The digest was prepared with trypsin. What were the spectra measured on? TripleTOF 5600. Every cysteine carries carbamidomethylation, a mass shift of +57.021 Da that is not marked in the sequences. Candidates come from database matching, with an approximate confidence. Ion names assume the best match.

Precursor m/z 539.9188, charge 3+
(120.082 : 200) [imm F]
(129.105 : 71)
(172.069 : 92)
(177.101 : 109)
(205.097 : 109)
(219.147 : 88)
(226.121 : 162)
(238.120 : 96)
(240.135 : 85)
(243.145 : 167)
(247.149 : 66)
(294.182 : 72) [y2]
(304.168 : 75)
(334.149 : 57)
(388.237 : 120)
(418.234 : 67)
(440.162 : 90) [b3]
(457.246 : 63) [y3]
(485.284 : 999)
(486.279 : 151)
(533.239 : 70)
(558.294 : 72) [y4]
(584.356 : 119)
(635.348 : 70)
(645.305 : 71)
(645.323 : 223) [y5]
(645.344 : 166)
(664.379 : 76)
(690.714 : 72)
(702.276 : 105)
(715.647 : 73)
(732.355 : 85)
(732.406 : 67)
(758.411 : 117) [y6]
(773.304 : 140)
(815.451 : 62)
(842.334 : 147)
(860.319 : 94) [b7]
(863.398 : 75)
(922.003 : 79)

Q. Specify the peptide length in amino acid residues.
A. Residues: 13.

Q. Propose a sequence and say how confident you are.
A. (ac)-MEHFDASLSTYFK (confidence 0.90)

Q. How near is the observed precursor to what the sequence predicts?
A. By calculation the m/z is 539.9133, which means an error of +10.2 ppm.

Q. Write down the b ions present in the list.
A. b3 and b7.